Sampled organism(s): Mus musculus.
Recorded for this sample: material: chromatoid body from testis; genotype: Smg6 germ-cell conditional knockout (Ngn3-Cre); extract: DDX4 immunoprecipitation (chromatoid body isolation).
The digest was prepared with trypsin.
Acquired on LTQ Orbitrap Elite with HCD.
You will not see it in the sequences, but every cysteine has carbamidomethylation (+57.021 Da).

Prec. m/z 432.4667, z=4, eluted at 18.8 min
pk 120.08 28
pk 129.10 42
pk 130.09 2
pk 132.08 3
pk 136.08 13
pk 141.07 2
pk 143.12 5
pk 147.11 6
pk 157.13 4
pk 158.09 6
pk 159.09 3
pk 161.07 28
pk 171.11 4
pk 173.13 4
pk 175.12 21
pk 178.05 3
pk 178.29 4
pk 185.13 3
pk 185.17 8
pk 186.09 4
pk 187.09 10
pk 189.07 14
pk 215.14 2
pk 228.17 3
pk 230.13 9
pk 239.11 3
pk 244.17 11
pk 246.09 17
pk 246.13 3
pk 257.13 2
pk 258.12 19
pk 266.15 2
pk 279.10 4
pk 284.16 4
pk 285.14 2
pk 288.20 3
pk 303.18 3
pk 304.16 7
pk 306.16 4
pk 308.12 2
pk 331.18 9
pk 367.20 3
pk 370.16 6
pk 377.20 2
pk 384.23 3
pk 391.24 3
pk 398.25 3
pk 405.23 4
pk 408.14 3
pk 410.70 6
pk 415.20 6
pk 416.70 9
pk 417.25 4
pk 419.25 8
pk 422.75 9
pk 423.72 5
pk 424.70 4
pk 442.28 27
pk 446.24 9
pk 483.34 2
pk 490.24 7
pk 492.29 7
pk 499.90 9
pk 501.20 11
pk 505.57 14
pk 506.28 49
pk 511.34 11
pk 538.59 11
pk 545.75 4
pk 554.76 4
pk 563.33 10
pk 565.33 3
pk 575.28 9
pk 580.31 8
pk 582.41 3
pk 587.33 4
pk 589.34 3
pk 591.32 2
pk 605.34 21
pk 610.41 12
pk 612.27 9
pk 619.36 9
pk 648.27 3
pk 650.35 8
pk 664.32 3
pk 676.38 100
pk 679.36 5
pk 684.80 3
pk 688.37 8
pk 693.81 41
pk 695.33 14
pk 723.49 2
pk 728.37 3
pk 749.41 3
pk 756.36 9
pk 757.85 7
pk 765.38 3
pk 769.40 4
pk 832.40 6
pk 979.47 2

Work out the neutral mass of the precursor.
Neutral mass = 4 × (m/z − 1.00728) = 1725.838 Da.

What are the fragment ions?
175.12: y1 +R; 304.16: y2 +E; 417.25: y3 +L; 580.31: y4 +Y; 695.33: y5 +D; 832.40: y6 +H; 416.70: y6(2+); 979.47: y7 +F; 490.24: y7(2+); 554.76: y8(2+) +E; 612.27: y9(2+) +D; 693.81: y10(2+) +Y; 757.85: y11(2+) +K; 505.57: y11(3+); 538.59: y12(3+) +V; 158.09: y1-17; 545.75: y8-18(2+); 684.80: y10-18(2+); 185.17: a2; 391.24: int VKY; 408.14: int YDE; 120.08: imm. F; 136.08: imm. Y

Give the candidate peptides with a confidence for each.
LVKYDEFHDYLER (near certain, 99%)